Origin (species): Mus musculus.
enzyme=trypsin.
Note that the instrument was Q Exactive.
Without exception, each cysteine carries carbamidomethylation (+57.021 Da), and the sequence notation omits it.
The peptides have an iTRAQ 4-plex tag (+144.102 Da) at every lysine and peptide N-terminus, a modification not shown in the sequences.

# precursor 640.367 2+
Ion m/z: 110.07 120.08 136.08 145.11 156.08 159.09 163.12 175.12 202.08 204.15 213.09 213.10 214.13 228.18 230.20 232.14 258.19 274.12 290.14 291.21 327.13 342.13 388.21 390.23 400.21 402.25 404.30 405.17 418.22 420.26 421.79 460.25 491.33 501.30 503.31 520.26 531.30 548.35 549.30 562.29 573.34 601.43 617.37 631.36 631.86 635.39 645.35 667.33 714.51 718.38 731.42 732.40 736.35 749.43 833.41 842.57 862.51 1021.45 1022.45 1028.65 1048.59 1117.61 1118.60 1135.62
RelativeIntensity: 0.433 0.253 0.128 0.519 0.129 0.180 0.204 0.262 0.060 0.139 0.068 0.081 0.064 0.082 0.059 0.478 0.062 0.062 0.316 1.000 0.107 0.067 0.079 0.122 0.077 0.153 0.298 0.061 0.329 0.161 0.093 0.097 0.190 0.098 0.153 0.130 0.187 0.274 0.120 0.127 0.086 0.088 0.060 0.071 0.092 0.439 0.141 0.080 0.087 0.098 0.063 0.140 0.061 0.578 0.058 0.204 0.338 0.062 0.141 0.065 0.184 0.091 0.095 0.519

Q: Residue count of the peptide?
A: Residues: 9.

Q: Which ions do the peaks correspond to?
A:
145.11 tag ion
159.09 W immonium
202.08 int(NS)
204.15 a1
232.14 b1
291.21 y1
390.23 a2
400.21 b2-18
404.30 y2
418.22 b2
491.33 y3
503.31 a3
531.30 b3
548.35 y4
617.37 y5-18
631.36 parent-18^2+
631.86 parent-17^2+
635.39 y5
645.35 b4
731.42 y6-18
732.40 y6-17
749.43 y6
862.51 y7
1048.59 y8

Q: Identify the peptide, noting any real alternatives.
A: SWLNSGSLK (confidence 99%)

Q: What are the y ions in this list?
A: y1, y2, y3, y4, y5, y6, y7 and y8.

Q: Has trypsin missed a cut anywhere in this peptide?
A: Count: 0.